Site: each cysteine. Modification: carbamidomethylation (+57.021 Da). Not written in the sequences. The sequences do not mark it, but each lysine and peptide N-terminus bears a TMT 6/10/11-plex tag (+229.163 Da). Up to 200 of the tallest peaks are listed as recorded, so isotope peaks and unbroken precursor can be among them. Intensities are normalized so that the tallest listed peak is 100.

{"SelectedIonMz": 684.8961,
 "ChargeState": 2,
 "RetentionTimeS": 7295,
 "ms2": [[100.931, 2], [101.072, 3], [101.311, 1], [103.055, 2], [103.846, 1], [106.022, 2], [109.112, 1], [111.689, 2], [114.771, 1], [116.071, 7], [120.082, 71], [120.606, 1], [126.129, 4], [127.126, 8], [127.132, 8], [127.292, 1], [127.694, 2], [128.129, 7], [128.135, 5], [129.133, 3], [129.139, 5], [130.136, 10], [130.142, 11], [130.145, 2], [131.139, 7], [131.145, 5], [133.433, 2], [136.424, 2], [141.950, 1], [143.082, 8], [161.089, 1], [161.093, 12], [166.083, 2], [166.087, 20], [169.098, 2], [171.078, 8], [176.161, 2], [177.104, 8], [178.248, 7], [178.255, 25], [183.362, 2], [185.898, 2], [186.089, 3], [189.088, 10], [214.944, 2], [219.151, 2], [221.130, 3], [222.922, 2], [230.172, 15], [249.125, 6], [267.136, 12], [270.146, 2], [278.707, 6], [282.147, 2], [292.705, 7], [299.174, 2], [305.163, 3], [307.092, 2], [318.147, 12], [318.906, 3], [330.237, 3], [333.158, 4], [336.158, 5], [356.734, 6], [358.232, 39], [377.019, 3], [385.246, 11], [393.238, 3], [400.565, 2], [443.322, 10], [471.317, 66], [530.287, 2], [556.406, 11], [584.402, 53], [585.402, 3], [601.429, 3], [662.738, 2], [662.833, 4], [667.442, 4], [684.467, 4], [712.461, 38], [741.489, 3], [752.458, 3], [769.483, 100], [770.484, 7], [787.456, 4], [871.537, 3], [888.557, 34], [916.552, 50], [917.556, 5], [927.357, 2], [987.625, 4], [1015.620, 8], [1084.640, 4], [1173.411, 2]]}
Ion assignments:
101.072 → imm(Q)
120.082 → imm(F)
126.129 → reporter
127.126 → reporter
127.132 → reporter
128.129 → reporter
128.135 → reporter
129.133 → reporter
129.139 → reporter
130.136 → reporter
130.142 → reporter
130.145 → reporter
131.139 → reporter
131.145 → reporter
161.093 → internal-ST-CO
166.087 → y1
171.078 → internal-ST-H2O
186.089 → internal-QG
189.088 → internal-ST
230.172 → tag ion
249.125 → y2-H2O
267.136 → y2
299.174 → internal-IQG
330.237 → a1
333.158 → internal-QGF
336.158 → y3-H2O
358.232 → b1
443.322 → a2
471.317 → b2
556.406 → a3
584.402 → b3
585.402 → b3 13C
684.467 → a4
712.461 → b4
741.489 → a5
752.458 → b5-NH3
769.483 → b5
770.484 → b5 13C
888.557 → a6
916.552 → b6
917.556 → b6 13C
987.625 → a7
1015.620 → b7
1084.640 → b8-H2O
Peptide call: QLIQGFVSTF, 0.99
Mods: only the fixed ones | Molecular formula: C62[13C]4H102N13[15N]O17 | Monoisotopic mass: 1367.7652 Da | Share of listed intensity explained: 79% | Backbone bonds with an ion: 9 of 9 | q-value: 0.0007 | Protein's organism: Desulfitobacterium hafniense | Residues the ladder does not order: none

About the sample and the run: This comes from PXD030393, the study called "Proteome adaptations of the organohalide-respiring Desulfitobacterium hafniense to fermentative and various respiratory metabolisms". The sample material stems from Desulfitobacterium hafniense DCB-2. Recorded for this sample: strain: DCB-2; material: cells; extract: OFF-Gel peptide fraction; fraction: 07. For digestion, trypsin was used. For these measurements the instrument was Orbitrap Fusion Lumos and fragmentation was done by HCD.